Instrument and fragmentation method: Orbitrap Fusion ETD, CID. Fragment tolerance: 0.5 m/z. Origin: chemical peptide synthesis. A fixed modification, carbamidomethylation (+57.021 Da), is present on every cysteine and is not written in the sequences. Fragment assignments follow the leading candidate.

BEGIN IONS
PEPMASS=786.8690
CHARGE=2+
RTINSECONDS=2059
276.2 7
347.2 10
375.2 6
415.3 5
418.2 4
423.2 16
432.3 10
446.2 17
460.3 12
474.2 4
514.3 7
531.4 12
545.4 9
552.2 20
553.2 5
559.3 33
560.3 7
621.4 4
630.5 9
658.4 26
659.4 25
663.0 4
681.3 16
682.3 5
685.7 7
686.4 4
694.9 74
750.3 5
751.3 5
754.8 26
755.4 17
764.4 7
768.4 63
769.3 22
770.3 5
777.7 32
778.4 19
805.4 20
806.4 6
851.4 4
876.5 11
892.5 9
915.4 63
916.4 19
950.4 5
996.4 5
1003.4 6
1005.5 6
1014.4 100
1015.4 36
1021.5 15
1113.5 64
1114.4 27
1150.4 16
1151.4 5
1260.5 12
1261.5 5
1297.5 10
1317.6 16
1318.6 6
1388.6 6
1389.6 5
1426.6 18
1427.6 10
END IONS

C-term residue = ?
Lysine, written K.

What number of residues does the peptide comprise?
14 residues long.

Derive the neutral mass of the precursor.
That works out to 1571.723 Da: (m/z − 1.00728) × 2.

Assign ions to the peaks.
y2 at 276.2, y3 at 423.2, y4 at 552.2, y5 at 681.3, y6 at 768.4, y7 at 915.4, y8 at 1014.4, y9 at 1113.5, y10 at 1260.5, y11 at 1317.6, y12 at 1388.6, y12++ at 694.9, b5 at 460.3, b6 at 559.3, b7 at 658.4, b8 at 805.4, b9 at 892.5, b10 at 1021.5, b11 at 1150.4, b12 at 1297.5, b13 at 1426.6, y6-H2O at 750.3, y8-H2O at 996.4, b10-H2O at 1003.4, a5 at 432.3, a6 at 531.4, p-H2O++ at 777.7, y4 iso1 at 553.2, b6 iso1 at 560.3, y5 iso1 at 682.3, y6 iso1 at 769.3, b8 iso1 at 806.4, y7 iso1 at 916.4, y8 iso1 at 1015.4, y9 iso1 at 1114.4, b11 iso1 at 1151.4, y10 iso1 at 1261.5, y11 iso1 at 1318.6, y12 iso1 at 1389.6, b13 iso1 at 1427.6

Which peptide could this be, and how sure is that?
AIAGFVVM(+15.99)SEEM(+15.99)EK (99%)

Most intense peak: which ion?
The peak at m/z 1014.4 is the ion y8, which here means the last 8 residues (VMSEEMEK), charge 1+.

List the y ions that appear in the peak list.
y2, y3, y4, y5, y6, y7, y8, y9, y10, y11 and y12.

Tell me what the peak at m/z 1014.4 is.
m/z 1014.4: y8, the last 8 residues (VMSEEMEK), charge 1+.